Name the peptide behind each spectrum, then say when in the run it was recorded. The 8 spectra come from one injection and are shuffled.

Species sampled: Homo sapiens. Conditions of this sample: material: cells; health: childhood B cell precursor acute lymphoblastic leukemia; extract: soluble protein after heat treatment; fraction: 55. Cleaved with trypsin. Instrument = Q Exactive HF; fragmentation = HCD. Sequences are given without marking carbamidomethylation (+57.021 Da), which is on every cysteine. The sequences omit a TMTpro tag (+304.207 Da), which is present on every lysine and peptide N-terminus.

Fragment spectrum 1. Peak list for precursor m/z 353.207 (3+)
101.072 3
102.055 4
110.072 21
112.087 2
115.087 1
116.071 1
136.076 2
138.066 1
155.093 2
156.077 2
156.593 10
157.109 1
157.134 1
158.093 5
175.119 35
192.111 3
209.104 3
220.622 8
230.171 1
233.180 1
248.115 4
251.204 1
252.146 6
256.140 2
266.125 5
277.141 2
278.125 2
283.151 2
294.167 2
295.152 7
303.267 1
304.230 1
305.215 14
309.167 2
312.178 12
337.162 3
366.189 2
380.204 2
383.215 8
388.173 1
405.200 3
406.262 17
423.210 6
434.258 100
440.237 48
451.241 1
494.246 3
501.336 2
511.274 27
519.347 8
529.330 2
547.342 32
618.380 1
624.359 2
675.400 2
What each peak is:
| m/z | ion |
|---|---|
| 175.119 | y1 |
| 312.178 | y2 |
| 156.593 | y2²⁺ |
| 383.215 | y3 |
| 192.111 | y3²⁺ |
| 440.237 | y4 |
| 220.622 | y4²⁺ |
| 511.274 | y5 |
| 256.140 | y5²⁺ |
| 624.359 | y6 |
| 434.258 | b1 |
| 547.342 | b2 |
| 618.380 | b3 |
| 675.400 | b4 |
| 157.109 | y1-H2O |
| 158.093 | y1-NH3 |
| 294.167 | y2-H2O |
| 295.152 | y2-NH3 |
| 366.189 | y3-NH3 |
| 423.210 | y4-NH3 |
| 494.246 | y5-NH3 |
| 529.330 | b2-H2O |
| 406.262 | a1 |
| 519.347 | a2 |
| 209.104 | int AH |
| 266.125 | int GAH |
| 337.162 | int AGAH |
| 102.055 | immonium E |
| 110.072 | immonium H |
| 112.087 | immonium R-NH3 |
| 305.215 | intact tag |
Top hit: ELAGAHR
Estimated confidence: near certain
RT (min): 17.1

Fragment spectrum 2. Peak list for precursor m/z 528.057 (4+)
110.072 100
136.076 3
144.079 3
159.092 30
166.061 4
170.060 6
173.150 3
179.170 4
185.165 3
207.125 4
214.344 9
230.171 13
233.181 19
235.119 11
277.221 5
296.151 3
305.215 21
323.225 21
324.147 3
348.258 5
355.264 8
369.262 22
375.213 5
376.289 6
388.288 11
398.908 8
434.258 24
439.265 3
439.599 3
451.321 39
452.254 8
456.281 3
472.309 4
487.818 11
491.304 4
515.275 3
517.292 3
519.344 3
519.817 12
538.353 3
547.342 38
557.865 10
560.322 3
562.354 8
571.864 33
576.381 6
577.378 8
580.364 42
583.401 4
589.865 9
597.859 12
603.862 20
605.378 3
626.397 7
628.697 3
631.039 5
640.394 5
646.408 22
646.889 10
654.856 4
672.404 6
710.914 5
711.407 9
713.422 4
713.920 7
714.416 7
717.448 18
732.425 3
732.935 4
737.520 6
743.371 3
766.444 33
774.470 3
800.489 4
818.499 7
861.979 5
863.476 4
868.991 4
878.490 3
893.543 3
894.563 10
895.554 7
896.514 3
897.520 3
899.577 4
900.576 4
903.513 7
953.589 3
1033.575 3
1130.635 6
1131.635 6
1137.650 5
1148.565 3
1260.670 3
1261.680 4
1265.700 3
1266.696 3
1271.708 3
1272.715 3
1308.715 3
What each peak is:
| m/z | ion |
|---|---|
| 451.321 | y1 |
| 580.364 | y2 |
| 766.444 | y3 |
| 452.254 | y4²⁺ |
| 737.520 | b1 |
| 369.262 | b1²⁺ |
| 491.304 | b3²⁺ |
| 519.817 | b4²⁺ |
| 603.862 | b6²⁺ |
| 562.354 | y2-H2O |
| 375.213 | y3-NH3²⁺ |
| 110.072 | immonium H |
| 159.092 | immonium W |
| 305.215 | intact tag |
Top hit: KPM[Oxidation]GPAHWEK
Estimated confidence: near certain
RT (min): 31.4

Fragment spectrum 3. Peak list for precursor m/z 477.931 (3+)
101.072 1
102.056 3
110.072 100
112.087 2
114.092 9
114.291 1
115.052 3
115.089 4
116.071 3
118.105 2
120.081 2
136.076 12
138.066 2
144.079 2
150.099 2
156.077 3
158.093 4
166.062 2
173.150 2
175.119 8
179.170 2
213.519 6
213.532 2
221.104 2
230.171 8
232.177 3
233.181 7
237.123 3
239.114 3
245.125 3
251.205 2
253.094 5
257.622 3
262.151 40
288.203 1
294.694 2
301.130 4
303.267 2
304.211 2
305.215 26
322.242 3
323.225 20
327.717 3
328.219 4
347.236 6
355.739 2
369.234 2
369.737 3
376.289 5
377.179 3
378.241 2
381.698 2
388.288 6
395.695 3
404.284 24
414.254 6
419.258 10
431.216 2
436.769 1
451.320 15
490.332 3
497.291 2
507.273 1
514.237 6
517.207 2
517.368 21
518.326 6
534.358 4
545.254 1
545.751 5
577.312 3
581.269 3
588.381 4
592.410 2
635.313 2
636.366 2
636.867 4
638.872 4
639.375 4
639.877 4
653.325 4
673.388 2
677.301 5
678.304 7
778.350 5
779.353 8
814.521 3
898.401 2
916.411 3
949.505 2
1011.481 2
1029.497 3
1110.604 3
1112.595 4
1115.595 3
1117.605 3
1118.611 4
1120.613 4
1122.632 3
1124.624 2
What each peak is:
| m/z | ion |
|---|---|
| 175.119 | y1 |
| 262.151 | y2 |
| 377.179 | y3 |
| 514.237 | y4 |
| 257.622 | y4²⁺ |
| 677.301 | y5 |
| 778.350 | y6 |
| 404.284 | b1 |
| 517.368 | b2 |
| 327.717 | b3²⁺ |
| 378.241 | b4²⁺ |
| 158.093 | y1-NH3 |
| 245.125 | y2-NH3 |
| 369.234 | b4-H2O²⁺ |
| 376.289 | a1 |
| 221.104 | int HT-H2O |
| 239.114 | int HT |
| 253.094 | int HD |
| 301.130 | int YH |
| 517.207 | int TYHD |
| 110.072 | immonium H |
| 112.087 | immonium R-NH3 |
| 136.076 | immonium Y |
| 305.215 | intact tag |
Top hit: VLHTYHDSR
Estimated confidence: very likely
RT (min): 19.1

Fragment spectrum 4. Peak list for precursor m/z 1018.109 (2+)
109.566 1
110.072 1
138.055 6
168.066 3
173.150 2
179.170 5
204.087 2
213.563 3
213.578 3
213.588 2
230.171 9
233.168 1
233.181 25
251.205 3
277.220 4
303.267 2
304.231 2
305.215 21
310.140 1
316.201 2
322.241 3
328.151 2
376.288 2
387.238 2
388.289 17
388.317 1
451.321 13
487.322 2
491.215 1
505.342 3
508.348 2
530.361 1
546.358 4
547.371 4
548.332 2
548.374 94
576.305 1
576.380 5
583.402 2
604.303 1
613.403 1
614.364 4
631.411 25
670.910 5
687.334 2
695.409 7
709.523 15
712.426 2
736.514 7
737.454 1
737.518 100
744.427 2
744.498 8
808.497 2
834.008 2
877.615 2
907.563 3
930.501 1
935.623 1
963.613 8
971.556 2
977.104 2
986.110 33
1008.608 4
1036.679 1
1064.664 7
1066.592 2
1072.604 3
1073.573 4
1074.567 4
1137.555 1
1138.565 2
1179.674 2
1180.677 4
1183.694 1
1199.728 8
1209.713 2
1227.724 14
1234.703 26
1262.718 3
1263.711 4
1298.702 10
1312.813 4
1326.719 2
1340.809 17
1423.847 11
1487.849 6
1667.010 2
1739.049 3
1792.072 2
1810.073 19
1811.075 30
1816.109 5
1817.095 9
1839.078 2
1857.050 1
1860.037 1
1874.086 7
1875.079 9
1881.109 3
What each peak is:
| m/z | ion |
|---|---|
| 451.321 | y1 |
| 548.374 | y2 |
| 695.409 | y3 |
| 808.497 | y4 |
| 971.556 | y5 |
| 1072.604 | y6 |
| 1298.702 | y8 |
| 737.518 | b1 |
| 963.613 | b3 |
| 1064.664 | b4 |
| 1227.724 | b5 |
| 614.364 | b5²⁺ |
| 1340.809 | b6 |
| 670.910 | b6²⁺ |
| 1487.849 | b7 |
| 744.427 | b7²⁺ |
| 530.361 | y2-H2O |
| 631.411 | y3-CH4SO |
| 744.498 | y4-CH4SO |
| 907.563 | y5-CH4SO |
| 1008.608 | y6-CH4SO |
| 1234.703 | y8-CH4SO |
| 1209.713 | b5-H2O |
| 1423.847 | b7-CH4SO |
| 709.523 | a1 |
| 935.623 | a3 |
| 1199.728 | a5 |
| 1312.813 | a6 |
| 986.110 | precursor-CH4SO²⁺ |
| 310.140 | int PET-H2O |
| 328.151 | int PET |
| 491.215 | int PETY |
| 604.303 | int PETYL |
| 305.215 | intact tag |
Top hit: KPETYLM[Oxidation]PK
Estimated confidence: near certain
RT (min): 41.3

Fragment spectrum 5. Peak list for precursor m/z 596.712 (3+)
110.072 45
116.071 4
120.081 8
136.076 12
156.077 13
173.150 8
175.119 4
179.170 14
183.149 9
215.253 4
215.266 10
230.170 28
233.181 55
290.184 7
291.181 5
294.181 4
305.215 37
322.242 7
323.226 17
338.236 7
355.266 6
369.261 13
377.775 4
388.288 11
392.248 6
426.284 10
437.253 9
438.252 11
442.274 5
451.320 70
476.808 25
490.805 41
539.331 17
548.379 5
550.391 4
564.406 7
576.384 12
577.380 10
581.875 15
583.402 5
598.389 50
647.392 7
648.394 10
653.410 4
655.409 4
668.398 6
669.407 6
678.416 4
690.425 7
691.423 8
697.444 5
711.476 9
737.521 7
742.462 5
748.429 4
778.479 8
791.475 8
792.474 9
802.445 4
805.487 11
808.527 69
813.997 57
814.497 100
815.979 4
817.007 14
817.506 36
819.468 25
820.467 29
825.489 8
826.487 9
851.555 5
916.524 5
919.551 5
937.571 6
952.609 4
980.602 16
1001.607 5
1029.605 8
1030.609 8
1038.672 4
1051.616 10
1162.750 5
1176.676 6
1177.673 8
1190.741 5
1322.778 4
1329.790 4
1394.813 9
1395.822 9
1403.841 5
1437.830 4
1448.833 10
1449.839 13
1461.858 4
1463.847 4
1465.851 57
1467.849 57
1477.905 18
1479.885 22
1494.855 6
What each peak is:
| m/z | ion |
|---|---|
| 451.320 | y1 |
| 598.389 | y2 |
| 711.476 | y3 |
| 808.527 | y4 |
| 937.571 | y5 |
| 1051.616 | y6 |
| 737.521 | b1 |
| 369.261 | b1²⁺ |
| 851.555 | b2 |
| 426.284 | b2²⁺ |
| 980.602 | b3 |
| 490.805 | b3²⁺ |
| 539.331 | b4²⁺ |
| 1190.741 | b5 |
| 669.407 | b6²⁺ |
| 291.181 | y2-NH3²⁺ |
| 919.551 | y5-H2O |
| 952.609 | a3 |
| 1162.750 | a5 |
| 120.081 | immonium F |
| 305.215 | intact tag |
Top hit: KNEPIFK
Estimated confidence: near certain
RT (min): 40.3

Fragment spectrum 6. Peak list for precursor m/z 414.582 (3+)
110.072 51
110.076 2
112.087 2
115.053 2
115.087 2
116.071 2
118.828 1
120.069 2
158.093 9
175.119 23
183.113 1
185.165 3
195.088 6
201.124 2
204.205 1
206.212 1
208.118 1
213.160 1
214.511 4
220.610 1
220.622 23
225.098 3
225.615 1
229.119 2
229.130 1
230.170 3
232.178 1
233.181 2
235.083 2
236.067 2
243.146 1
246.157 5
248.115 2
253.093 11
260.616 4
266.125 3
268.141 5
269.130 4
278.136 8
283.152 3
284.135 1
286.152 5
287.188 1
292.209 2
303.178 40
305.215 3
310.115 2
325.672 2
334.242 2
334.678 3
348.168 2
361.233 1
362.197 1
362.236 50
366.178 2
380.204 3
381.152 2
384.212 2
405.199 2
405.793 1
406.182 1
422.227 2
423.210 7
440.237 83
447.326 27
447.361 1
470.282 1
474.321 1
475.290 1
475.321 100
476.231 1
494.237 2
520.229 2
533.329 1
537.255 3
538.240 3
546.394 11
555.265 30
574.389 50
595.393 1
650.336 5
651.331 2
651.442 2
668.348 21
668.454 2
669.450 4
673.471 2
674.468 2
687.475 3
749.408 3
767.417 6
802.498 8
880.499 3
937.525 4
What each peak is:
| m/z | ion |
|---|---|
| 175.119 | y1 |
| 246.157 | y2 |
| 303.178 | y3 |
| 440.237 | y4 |
| 220.622 | y4²⁺ |
| 555.265 | y5 |
| 278.136 | y5²⁺ |
| 668.348 | y6 |
| 334.678 | y6²⁺ |
| 767.417 | y7 |
| 384.212 | y7²⁺ |
| 880.499 | y8 |
| 362.236 | b1 |
| 475.321 | b2 |
| 574.389 | b3 |
| 687.475 | b4 |
| 802.498 | b5 |
| 470.282 | b6²⁺ |
| 158.093 | y1-NH3 |
| 229.130 | y2-NH3 |
| 286.152 | y3-NH3 |
| 422.227 | y4-H2O |
| 423.210 | y4-NH3 |
| 537.255 | y5-H2O |
| 538.240 | y5-NH3 |
| 269.130 | y5-H2O²⁺ |
| 650.336 | y6-H2O |
| 325.672 | y6-H2O²⁺ |
| 749.408 | y7-H2O |
| 334.242 | a1 |
| 447.326 | a2 |
| 546.394 | a3 |
| 185.165 | int LV-CO |
| 195.088 | int HG |
| 201.124 | int LD-CO |
| 213.160 | int LV |
| 225.098 | int DH-CO |
| 229.119 | int LD |
| 253.093 | int DH |
| 266.125 | int HGA |
| 310.115 | int DHG |
| 366.178 | int LDH |
| 381.152 | int DHGA |
| 110.072 | immonium H |
| 112.087 | immonium R-NH3 |
| 305.215 | intact tag |
Top hit: GLVLDHGAR
Estimated confidence: near certain
RT (min): 30.1

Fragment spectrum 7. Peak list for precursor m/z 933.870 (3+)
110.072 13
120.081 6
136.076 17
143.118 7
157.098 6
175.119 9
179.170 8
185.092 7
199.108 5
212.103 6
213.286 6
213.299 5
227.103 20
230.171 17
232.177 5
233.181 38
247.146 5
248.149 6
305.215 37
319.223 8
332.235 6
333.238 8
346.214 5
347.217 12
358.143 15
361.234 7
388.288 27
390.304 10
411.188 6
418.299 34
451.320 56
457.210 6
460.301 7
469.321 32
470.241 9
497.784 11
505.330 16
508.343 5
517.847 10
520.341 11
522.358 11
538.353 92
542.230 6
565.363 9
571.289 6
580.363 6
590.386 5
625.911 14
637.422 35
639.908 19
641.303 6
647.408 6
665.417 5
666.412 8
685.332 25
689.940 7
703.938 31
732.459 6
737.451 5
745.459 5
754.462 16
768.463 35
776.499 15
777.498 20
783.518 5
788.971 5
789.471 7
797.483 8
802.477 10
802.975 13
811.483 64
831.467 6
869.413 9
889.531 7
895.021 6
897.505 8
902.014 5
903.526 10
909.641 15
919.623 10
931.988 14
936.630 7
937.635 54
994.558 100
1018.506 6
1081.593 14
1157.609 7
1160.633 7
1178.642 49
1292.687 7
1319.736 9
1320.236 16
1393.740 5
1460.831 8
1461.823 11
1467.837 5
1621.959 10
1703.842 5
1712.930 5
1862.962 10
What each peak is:
| m/z | ion |
|---|---|
| 451.320 | y1 |
| 538.353 | y2 |
| 637.422 | y3 |
| 768.463 | y4 |
| 897.505 | y5 |
| 994.558 | y6 |
| 497.784 | y6²⁺ |
| 1081.593 | y7 |
| 1178.642 | y8 |
| 1292.687 | y9 |
| 1393.740 | y10 |
| 1862.962 | y14 |
| 931.988 | y14²⁺ |
| 418.299 | b1 |
| 505.330 | b2 |
| 937.635 | b3 |
| 469.321 | b3²⁺ |
| 517.847 | b4²⁺ |
| 639.908 | b6²⁺ |
| 703.938 | b7²⁺ |
| 754.462 | b8²⁺ |
| 1621.959 | b9 |
| 811.483 | b9²⁺ |
| 903.526 | b11²⁺ |
| 520.341 | y2-H2O |
| 1160.633 | y8-H2O |
| 919.623 | b3-H2O |
| 745.459 | b8-H2O²⁺ |
| 802.477 | b9-H2O²⁺ |
| 802.975 | b9-NH3²⁺ |
| 895.021 | b11-NH3²⁺ |
| 390.304 | a1 |
| 909.641 | a3 |
| 157.098 | int PS-CO |
| 185.092 | int PS |
| 199.108 | int PE-CO |
| 212.103 | int NP |
| 227.103 | int PE |
| 358.143 | int PEM |
| 411.188 | int PSPE |
| 457.210 | int PEMV |
| 470.241 | int PPFQ |
| 542.230 | int PSPEM |
| 571.289 | int PPFQT |
| 685.332 | int PPFQTN |
| 120.081 | immonium F |
| 305.215 | intact tag |
Top hit: LSKPPFQTNPSPEMVSK
Estimated confidence: near certain
RT (min): 52.6

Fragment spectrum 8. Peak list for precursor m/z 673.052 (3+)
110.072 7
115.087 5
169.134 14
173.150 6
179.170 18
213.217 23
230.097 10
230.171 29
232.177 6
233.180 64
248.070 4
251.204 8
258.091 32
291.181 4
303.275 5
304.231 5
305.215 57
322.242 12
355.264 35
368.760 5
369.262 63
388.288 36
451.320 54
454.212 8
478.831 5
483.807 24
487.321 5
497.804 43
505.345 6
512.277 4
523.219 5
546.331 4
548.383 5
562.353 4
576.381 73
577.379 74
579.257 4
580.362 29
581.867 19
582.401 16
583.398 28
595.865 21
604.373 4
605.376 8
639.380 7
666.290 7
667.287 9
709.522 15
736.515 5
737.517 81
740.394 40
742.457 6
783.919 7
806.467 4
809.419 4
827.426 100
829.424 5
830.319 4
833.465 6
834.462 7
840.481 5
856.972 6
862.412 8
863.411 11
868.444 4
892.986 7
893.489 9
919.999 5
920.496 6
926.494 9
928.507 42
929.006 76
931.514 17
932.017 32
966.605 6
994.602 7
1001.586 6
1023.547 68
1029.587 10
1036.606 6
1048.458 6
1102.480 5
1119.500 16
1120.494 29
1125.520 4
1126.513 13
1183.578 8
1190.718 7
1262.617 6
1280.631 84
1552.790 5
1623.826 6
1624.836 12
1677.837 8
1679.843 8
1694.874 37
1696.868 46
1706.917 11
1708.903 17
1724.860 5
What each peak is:
| m/z | ion |
|---|---|
| 451.320 | y1 |
| 580.362 | y2 |
| 740.394 | y3 |
| 827.426 | y4 |
| 926.494 | y5 |
| 1023.547 | y6 |
| 512.277 | y6²⁺ |
| 1183.578 | y7 |
| 1280.631 | y8 |
| 737.517 | b1 |
| 369.262 | b1²⁺ |
| 994.602 | b3 |
| 497.804 | b3²⁺ |
| 546.331 | b4²⁺ |
| 1190.718 | b5 |
| 595.865 | b5²⁺ |
| 639.380 | b6²⁺ |
| 783.919 | b8²⁺ |
| 562.353 | y2-H2O |
| 809.419 | y4-H2O |
| 1262.617 | y8-H2O |
| 709.522 | a1 |
| 966.605 | a3 |
| 454.212 | int PCPV |
| 305.215 | intact tag |
Top hit: KPCPVSCEK
Estimated confidence: near certain
RT (min): 31.0